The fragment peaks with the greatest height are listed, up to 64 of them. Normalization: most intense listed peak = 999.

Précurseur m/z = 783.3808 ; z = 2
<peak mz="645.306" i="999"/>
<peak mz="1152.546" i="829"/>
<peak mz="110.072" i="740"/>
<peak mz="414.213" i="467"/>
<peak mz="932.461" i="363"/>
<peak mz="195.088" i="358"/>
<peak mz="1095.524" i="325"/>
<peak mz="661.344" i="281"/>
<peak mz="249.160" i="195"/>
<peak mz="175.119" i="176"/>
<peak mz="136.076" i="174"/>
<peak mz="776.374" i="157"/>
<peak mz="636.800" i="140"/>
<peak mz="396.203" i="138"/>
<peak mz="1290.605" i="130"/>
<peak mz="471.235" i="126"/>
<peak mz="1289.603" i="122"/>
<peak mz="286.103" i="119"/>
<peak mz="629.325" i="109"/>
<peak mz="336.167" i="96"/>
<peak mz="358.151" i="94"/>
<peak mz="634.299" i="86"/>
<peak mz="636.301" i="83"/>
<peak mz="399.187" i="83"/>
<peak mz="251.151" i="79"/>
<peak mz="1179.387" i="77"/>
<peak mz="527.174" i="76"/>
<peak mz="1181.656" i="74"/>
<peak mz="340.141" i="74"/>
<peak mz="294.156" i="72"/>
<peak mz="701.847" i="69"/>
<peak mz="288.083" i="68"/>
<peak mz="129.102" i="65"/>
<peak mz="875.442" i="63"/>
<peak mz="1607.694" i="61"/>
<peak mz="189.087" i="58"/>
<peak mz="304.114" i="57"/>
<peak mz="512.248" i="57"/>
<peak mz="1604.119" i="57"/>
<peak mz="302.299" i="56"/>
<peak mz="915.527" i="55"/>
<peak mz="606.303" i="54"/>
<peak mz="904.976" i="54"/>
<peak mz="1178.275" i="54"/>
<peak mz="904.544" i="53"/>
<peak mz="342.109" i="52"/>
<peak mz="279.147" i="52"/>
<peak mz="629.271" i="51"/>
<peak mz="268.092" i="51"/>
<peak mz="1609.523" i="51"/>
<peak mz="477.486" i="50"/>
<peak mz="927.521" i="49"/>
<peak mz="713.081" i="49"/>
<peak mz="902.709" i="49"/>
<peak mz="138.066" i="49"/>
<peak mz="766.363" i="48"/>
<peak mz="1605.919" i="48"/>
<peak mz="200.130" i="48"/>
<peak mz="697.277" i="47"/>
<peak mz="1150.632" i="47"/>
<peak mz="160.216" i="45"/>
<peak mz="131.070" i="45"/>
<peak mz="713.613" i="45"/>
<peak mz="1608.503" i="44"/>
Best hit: YIHGYGVDNC(+57.02)LVR (prob. 0.99)
PTMs: carbamidomethylation on C10; Molecular formula: C69H104N20O20S; Calculated mass: 1564.7456 Da; Backbone bonds with an ion: 9 of 12; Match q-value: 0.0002; From protein: UDP-N-acetylglucosamine diphosphorylase (A0A0F7SUD9); Position in protein: 259-271; Organism: Phaffia rhodozyma
What each peak is: H immonium 110.07; Y immonium 136.08; y1 175.12; int(HG) 195.09; a2 249.16; int(IH) 251.15; int(HGY) 358.15; b3-H2O 396.20; b3 414.21; b4 471.24; a5 606.30; b5 634.30; y11-H2O 2+ 636.30; y11 2+ 645.31; y5 661.34; y12 2+ 701.85; y6 776.37; y7 875.44; y8 932.46; y9 1095.52; y10 1152.55; y11 1289.60; y11 13C 1290.61

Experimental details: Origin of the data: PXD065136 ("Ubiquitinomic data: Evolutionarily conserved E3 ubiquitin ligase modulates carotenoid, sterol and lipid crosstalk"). The material is from Phaffia rhodozyma. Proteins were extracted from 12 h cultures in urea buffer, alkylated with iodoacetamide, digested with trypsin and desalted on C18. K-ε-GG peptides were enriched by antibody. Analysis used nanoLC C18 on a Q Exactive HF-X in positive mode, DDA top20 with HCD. The sample: strain: CBS 6938; genotype: wild type; material: cells; time: 12 h culture; extract: K-ε-GG ubiquitin remnant peptide enrichment. Proteolysis was carried out with trypsin. Acquisition: HCD on Q Exactive HF-X.